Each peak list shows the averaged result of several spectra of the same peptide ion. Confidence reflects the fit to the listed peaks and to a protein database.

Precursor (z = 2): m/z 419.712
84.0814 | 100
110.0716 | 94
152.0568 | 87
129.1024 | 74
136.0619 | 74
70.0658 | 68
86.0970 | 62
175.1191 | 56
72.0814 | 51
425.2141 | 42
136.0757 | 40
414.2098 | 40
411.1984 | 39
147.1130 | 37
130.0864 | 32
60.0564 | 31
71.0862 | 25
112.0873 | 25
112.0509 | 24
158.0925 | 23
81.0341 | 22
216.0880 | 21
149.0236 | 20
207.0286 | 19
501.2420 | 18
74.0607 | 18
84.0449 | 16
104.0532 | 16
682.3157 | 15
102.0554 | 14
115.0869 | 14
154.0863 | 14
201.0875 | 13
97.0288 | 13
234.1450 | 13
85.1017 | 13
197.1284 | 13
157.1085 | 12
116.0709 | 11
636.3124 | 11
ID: RAADSYR (prob. 0.98)
Molecular formula: C34H55N13O12 | Explained intensity: 23% | Residues whose order the peaks leave open: A2-D4
Matched peaks:
* 112.0873 = imm(R-17)
* 136.0757 = imm(Y)
* 157.1085 = y1-18
* 158.0925 = y1-17
* 175.1191 = y1
* 411.1984 = precursor-17^2+
* 414.2098 = b4
* 425.2141 = y3
* 501.2420 = b5
* 682.3157 = y6

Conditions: The sample analysed here came from Escherichia coli. Fragmented by HCD.